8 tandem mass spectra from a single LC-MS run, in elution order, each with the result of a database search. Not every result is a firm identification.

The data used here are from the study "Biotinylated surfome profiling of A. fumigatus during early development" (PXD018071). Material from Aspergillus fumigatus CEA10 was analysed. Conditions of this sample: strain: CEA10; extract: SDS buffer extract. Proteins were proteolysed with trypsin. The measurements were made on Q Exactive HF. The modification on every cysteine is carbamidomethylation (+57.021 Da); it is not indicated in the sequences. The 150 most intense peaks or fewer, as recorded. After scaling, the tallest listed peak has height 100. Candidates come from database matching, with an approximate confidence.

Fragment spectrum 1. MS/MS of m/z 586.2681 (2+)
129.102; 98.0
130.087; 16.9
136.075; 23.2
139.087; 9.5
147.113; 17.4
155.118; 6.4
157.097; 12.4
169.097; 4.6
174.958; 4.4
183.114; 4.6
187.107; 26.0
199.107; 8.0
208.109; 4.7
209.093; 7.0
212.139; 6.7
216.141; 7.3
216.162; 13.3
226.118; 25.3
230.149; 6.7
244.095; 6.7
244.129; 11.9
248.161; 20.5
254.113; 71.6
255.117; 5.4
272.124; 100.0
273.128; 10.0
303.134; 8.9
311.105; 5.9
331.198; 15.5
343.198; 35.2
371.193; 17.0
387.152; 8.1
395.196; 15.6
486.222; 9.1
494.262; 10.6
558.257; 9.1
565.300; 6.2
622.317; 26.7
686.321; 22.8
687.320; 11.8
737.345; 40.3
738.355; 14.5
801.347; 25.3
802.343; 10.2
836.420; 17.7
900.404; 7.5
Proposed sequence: (fo)-KDVDGAYM(ox)TK, 0.90
Cleavages seen: 8 of 9
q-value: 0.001
Precursor neutral mass: 1170.522 Da
Residues the ladder does not order: G5-A6
What each peak is: 272.124 [b2] | 129.102 [a1] | 254.113 [b2-H2O] | 737.345 [y7-CH4SO] | 343.198 [a3] | 622.317 [y6-CH4SO] | 801.347 [y7] | 136.075 [imm. Y] | 686.321 [y6] | 248.161 [y2] | 836.420 [y8-CH4SO] | 147.113 [y1] | 371.193 [b3] | 130.087 [y1-NH3] | 395.196 [y3] | 331.198 [y3-CH4SO] | 738.355 [y7-CH4SO iso1] | 157.097 [b1] | 244.129 [a2] | 687.320 [y6 iso1] | 494.262 [y4-CH4SO] | 802.343 [y7 iso1] | 273.128 [b2 iso1] | 486.222 [b4] | 558.257 [y4] | 387.152 [int DVDG] | 900.404 [y8] | 230.149 [y2-H2O] | 244.095 [int DGA] | 565.300 [y5-CH4SO] | 311.105 [int YM(ox)] | 255.117 [b2-H2O iso1]

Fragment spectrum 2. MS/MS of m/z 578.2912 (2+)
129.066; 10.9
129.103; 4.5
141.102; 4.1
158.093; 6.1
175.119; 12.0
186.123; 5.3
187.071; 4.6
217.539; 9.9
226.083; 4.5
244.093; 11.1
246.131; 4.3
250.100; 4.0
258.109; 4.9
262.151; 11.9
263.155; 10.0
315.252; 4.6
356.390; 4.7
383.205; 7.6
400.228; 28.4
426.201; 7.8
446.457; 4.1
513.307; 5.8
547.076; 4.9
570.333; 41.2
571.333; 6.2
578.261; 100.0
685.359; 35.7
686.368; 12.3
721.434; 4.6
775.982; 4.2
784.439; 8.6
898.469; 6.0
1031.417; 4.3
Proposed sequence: GAENVN(deam)GLPAGR, 0.99
Cleavages seen: 8 of 11
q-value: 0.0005
Precursor neutral mass: 1154.568 Da
Residues the ladder does not order: G1-A2, P9-G11
What each peak is: 570.333 [y6] | 685.359 [y7] | 400.228 [y4] | 686.368 [y7 iso1] | 175.119 [y1] | 244.093 [int EN] | 129.066 [b2] | 784.439 [y8] | 383.205 [y4-NH3] | 571.333 [y6 iso1] | 158.093 [y1-NH3] | 898.469 [y9] | 513.307 [y5] | 258.109 [b3] | 226.083 [int EN-H2O]

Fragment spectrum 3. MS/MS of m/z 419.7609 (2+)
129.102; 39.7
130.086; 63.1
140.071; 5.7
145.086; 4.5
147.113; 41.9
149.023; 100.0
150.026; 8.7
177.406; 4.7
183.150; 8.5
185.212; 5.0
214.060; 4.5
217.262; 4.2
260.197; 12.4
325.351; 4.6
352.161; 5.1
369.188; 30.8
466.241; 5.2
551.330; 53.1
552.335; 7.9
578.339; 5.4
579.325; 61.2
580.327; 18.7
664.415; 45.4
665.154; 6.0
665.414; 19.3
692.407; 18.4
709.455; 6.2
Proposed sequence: HISQLLK, 0.35 or VQTHLIK, 0.10 or SHLQLIK, 0.05
Precursor neutral mass: 837.507 Da
What each peak is, taking the likeliest candidate: 130.086 [y1-NH3] | 579.325 [b5] | 551.330 [a5] | 664.415 [a6] | 147.113 [y1] | 129.102 [y1-H2O] | 665.414 [a6 iso1] | 580.327 [b5 iso1] | 692.407 [b6] | 260.197 [y2] | 552.335 [a5 iso1] | 466.241 [b4]

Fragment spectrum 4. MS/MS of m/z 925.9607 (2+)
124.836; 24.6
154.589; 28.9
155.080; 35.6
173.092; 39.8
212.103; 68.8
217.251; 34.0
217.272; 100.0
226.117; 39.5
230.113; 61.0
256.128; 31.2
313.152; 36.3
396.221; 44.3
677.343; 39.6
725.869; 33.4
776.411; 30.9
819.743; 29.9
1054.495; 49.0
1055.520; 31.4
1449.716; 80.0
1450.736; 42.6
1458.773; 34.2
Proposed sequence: ASAATPGLQYDVSESAGVK, 0.90
Cleavages seen: 5 of 18
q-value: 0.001
Precursor neutral mass: 1849.907 Da
Termini: one end was not made by the enzyme
Residues the ladder does not order: A1-A3, A4-T5, P6-Q9, Y10-D11, S13-K19
What each peak is: 1449.716 [y14] | 212.103 [b3-H2O] | 230.113 [b3] | 1054.495 [y10] | 396.221 [int PGLQ] | 677.343 [y7] | 256.128 [int TPG] | 776.411 [y8]

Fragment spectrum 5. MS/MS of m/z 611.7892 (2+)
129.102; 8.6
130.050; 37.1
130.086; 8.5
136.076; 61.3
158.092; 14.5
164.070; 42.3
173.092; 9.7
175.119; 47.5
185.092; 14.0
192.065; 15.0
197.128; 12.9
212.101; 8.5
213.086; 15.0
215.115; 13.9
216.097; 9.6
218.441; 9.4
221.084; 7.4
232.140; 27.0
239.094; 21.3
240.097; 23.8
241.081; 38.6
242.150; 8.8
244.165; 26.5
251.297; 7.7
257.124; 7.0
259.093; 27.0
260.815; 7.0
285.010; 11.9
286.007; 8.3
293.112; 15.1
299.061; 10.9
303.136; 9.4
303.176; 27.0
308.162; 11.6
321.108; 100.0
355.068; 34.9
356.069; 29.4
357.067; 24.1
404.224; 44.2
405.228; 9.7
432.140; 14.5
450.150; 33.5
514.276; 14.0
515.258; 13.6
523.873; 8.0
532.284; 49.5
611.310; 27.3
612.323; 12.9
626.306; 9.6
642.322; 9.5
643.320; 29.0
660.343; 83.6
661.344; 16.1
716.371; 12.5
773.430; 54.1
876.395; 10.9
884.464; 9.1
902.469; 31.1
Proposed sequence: (fo)-YEELQQTAGR, 0.90
Cleavages seen: 9 of 9
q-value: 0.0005
Precursor neutral mass: 1221.564 Da
Residues the ladder does not order: none
What each peak is: 321.108 [b2] | 660.343 [y6] | 136.076 [imm. Y] | 773.430 [y7] | 532.284 [y5] | 175.119 [y1] | 404.224 [y4] | 164.070 [a1] | 241.081 [int EE-H2O] | 450.150 [b3] | 902.469 [y8] | 643.320 [y6-NH3] | 232.140 [y2] | 259.093 [int EE] | 303.176 [y3] | 661.344 [y6 iso1] | 293.112 [a2] | 192.065 [b1] | 158.092 [y1-NH3] | 432.140 [b3-H2O] | 514.276 [y5-H2O] | 215.115 [y2-NH3] | 515.258 [y5-NH3] | 405.228 [y4 iso1] | 173.092 [int TA] | 884.464 [y8-H2O] | 242.150 [int LQ] | 257.124 [int QQ]

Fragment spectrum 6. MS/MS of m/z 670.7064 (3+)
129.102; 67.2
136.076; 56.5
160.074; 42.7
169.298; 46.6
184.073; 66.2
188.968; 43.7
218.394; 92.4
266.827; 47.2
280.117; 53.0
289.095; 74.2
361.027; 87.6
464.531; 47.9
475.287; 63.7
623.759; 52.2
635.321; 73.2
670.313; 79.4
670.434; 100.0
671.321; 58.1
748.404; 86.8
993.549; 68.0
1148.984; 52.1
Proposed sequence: LTAERPDPIVAVLCGAVTK, 0.60
Precursor neutral mass: 2009.097 Da
What each peak is: 748.404 [y7] | 289.095 [int CGA] | 635.321 [y6] | 993.549 [b9] | 129.102 [y1-H2O] | 475.287 [y5]

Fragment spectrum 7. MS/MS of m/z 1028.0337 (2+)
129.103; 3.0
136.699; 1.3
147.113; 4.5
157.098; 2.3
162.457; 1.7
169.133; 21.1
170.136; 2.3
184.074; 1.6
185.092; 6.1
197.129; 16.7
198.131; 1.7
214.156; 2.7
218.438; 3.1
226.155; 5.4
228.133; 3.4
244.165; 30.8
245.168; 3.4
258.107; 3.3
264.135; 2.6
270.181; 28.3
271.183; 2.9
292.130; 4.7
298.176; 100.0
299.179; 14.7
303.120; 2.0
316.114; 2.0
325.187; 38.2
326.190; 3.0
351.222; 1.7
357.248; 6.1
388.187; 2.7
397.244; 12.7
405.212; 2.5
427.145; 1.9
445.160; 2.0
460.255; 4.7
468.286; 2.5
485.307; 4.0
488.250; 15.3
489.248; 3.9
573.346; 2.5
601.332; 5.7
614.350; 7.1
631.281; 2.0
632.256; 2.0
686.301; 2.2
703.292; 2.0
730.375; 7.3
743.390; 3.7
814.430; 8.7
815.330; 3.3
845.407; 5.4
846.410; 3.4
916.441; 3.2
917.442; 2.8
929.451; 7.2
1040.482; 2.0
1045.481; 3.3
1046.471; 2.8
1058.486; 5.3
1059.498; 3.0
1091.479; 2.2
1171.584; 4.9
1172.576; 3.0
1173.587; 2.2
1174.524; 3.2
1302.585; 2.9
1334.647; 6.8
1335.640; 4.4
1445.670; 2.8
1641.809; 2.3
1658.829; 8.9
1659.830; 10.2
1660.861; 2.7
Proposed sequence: (fo)-GVIVPVQYLEDAEEQLPK, 0.90
Cleavages seen: 13 of 17
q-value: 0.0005
Precursor neutral mass: 2054.053 Da
Residues the ladder does not order: G1-V2, P5-Q7, L9-E10
What each peak is: 298.176 [b3] | 325.187 [int PVQ] | 244.165 [y2] | 270.181 [a3] | 169.133 [int VP-CO] | 197.129 [int VP] | 488.250 [int PVQY] | 299.179 [b3 iso1] | 397.244 [b4] | 1659.830 [y14 iso1] | 1658.829 [y14] | 814.430 [y7] | 730.375 [int PVQYLE] | 929.451 [y8] | 614.350 [y5] | 1334.647 [y11] | 185.092 [b2] | 357.248 [y3] | 601.332 [int PVQYL] | 226.155 [y2-H2O] | 1171.584 [y10] | 292.130 [int QY] | 147.113 [y1] | 1335.640 [y11 iso1] | 485.307 [y4] | 743.390 [y6] | 228.133 [int VQ] | 245.168 [y2 iso1] | 258.107 [int EQ] | 326.190 [int PVQ iso1] | 129.103 [y1-H2O] | 271.183 [a3 iso1] | 1445.670 [y12-NH3] | 264.135 [int QY-CO] | 405.212 [int QYL] | 468.286 [y4-NH3] | 170.136 [int VP-CO iso1] | 157.098 [a2] | 1641.809 [y14-NH3] | 316.114 [int EDA] | 1040.482 [y9-H2O] | 198.131 [int VP iso1]

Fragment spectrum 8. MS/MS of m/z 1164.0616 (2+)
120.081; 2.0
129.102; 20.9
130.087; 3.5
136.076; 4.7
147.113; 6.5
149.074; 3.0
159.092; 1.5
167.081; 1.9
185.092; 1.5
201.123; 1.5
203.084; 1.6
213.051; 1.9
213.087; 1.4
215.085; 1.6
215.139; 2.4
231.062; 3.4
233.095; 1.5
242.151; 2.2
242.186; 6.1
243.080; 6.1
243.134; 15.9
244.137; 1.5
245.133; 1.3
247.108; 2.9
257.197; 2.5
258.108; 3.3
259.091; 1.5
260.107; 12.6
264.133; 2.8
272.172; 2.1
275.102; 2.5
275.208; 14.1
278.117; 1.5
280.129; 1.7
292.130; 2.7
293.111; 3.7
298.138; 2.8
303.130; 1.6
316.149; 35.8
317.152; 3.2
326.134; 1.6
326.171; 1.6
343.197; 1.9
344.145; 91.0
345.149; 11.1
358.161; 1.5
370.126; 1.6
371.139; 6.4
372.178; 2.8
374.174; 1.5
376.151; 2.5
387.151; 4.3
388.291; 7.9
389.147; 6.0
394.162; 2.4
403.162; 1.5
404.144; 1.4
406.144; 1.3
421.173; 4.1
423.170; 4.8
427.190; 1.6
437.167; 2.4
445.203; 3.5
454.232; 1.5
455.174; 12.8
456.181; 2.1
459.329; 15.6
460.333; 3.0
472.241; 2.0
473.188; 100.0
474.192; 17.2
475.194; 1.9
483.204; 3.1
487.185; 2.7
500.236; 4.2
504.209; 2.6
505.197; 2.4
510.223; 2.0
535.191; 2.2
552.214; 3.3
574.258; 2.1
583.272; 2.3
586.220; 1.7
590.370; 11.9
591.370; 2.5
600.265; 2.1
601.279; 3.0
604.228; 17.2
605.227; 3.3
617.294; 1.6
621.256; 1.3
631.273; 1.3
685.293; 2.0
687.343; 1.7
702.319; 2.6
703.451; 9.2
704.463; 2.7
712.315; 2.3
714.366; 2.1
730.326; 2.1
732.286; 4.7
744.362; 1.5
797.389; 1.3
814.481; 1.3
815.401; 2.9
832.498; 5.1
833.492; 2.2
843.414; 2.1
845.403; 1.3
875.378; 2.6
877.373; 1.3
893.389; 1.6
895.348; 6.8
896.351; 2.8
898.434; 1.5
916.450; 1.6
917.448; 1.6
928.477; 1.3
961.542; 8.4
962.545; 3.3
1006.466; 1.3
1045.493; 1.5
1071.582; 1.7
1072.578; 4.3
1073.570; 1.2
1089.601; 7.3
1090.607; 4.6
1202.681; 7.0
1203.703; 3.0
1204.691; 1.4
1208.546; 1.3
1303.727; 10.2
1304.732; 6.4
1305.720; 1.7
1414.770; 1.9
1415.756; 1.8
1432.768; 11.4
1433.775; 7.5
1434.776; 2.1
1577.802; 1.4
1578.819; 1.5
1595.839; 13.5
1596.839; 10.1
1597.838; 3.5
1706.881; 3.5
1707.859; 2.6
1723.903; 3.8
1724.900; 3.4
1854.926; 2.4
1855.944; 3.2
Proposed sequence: (fo)-SDLEMQYETLQEELMALKK, 0.90
Cleavages seen: 17 of 18
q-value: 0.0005
Precursor neutral mass: 2326.109 Da
Residues the ladder does not order: S1-D2
What each peak is: 473.188 [b4] | 344.145 [b3] | 316.149 [a3] | 129.102 [y1-H2O] | 474.192 [b4 iso1] | 604.228 [b5] | 243.134 [int LE] | 459.329 [y4] | 275.208 [y2] | 1595.839 [y13] | 455.174 [b4-H2O] | 260.107 [int MQ] | 590.370 [y5] | 1432.768 [y12] | 345.149 [b3 iso1] | 1303.727 [y11] | 1596.839 [y13 iso1] | 703.451 [y6] | 961.542 [y8] | 388.291 [y3] | 1433.775 [y12 iso1] | 1089.601 [y9] | 1202.681 [y10] | 895.348 [b7] | 147.113 [y1] | 1304.732 [y11 iso1] | 371.139 [int EMQ-H2O] | 242.186 [int LK] | 389.147 [int EMQ] | 832.498 [y7] | 423.170 [int MQY] | 136.076 [imm. Y] | 732.286 [b6] | 1090.607 [y9 iso1] | 1072.578 [y9-NH3] | 387.151 [int QEE] | 500.236 [int LQEE] | 421.173 [int QYE] | 1723.903 [y14] | 293.111 [int YE] | 130.087 [y1-NH3] | 1706.881 [y14-NH3] | 1597.838 [y13 iso2] | 231.062 [b2] | 1724.900 [y14 iso1] | 605.227 [b5 iso1] | 962.545 [y8 iso1] | 552.214 [int EMQY] | 258.108 [int QE] | 1855.944 [y15 iso1] | 317.152 [a3 iso1] | 460.333 [y4 iso1] | 372.178 [int EEL] | 264.133 [int QY-CO] | 896.351 [b7 iso1] | 292.130 [int QY] | 591.370 [y5 iso1] | 257.197 [y2-H2O] | 376.151 [int YET-H2O] | 275.102 [int YE-H2O] | 1854.926 [y15] | 215.139 [int TL] | 394.162 [int YET] | 242.151 [int LQ] | 1434.776 [y12 iso2] | 456.181 [b4-H2O iso1] | 472.241 [int ETLQ] | 1414.770 [y12-H2O] | 343.197 [int TLQ] | 213.051 [b2-H2O] | 475.194 [b4 iso2] | 1415.756 [y12-NH3] | 1071.582 [y9-H2O] | 586.220 [b5-H2O] | 326.134 [b3-H2O] | 203.084 [int MA] | 374.174 [int LEM] | 403.162 [int QYE-H2O] | 358.161 [int DLE] | 259.091 [int EE] | 244.137 [int LE iso1] | 814.481 [y7-H2O] | 245.133 [int LM]